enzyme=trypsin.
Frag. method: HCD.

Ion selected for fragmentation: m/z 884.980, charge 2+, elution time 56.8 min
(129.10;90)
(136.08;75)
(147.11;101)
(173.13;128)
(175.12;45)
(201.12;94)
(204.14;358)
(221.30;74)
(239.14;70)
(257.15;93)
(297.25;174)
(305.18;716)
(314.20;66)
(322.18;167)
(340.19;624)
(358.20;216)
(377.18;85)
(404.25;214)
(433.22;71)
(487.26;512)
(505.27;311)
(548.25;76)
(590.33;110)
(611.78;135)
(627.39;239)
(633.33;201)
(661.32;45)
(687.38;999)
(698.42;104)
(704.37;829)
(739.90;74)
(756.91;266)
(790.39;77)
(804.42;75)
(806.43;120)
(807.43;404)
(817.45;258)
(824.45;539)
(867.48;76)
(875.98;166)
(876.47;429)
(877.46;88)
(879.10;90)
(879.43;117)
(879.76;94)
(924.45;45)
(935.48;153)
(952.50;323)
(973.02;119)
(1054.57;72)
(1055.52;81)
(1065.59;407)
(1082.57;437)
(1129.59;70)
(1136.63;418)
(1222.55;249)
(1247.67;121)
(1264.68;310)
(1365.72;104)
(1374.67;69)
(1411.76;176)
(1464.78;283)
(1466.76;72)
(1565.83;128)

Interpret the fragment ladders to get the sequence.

Precursor m/z = 884.980, charge = 2+, neutral mass = 1767.945 Da.

Start at 19.018 (water plus a proton) and follow the y series from the C-terminus:
y1 147.11: +128.09 = K
y2 204.14: +57.03 = G
y3 305.18: +101.04 = T
y4 404.25: +99.07 = V
y5 590.33: +186.08 = W
y6 687.38: +97.05 = P
y7 824.45: +137.07 = H
y8 952.50: +128.05 = Q
y9 1065.59: +113.09 = L/I
y10 1136.63: +71.04 = A
y11 1264.68: +128.05 = Q
y12 1411.76: +147.08 = F
Gap between the last y ion and the whole peptide (MH+): 357.19 = a gap (residues unknown)

b ladder (N-terminus first), start = proton (1.007):
b2 257.15: +256.14 = a gap that fits K + Q (order open)
b3 358.20: +101.05 = T
b4 505.27: +147.07 = F
b5 633.33: +128.06 = Q
b6 704.37: +71.04 = A
b7 817.45: +113.08 = L/I
b9 1082.57: +265.12 = a gap that fits H + Q (order open)
b11 1365.72: +283.15 = a gap that fits P + W (order open)
b12 1464.78: +99.06 = V
b13 1565.83: +101.05 = T
The last b ion falls 185.11 short of MH+ minus water, which corresponds to a gap that fits G + K (order open)

From these steps alone: <gap 256.14>TFQALQHPWVTGK. L stands for leucine or isoleucine, which have the same mass.

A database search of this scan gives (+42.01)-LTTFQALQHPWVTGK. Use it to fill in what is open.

256.14 = (+42.01)-LT (calculated 256.142)
Calculated mass 1767.931 Da; observed 1767.945 Da.

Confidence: very strong
Fragment ions: y1-H2O (129.10) | y1 (147.11) | int(VT-CO) (173.13) | int(VT) (201.12) | y2 (204.14) | b2-H2O (239.14) | b2 (257.15) | y3 (305.18) | b3-H2O (340.19) | b3 (358.20) | int(TFQ) (377.18) | y4 (404.25) | b4-H2O (487.26) | b4 (505.27) | y5 (590.33) | b5 (633.33) | y6 (687.38) | b6 (704.37) | y13^2 (756.91) | y7-H2O (806.43) | y14^2 (807.43) | b7 (817.45) | y7 (824.45) | p-H2O^2 (875.98) | p-NH3^2 (876.47) | y8-NH3 (935.48) | y8 (952.50) | a9 (1054.57) | y9 (1065.59) | b9 (1082.57) | y10 (1136.63) | y11-NH3 (1247.67) | y11 (1264.68) | b11 (1365.72) | y12 (1411.76) | b12 (1464.78) | b13 (1565.83)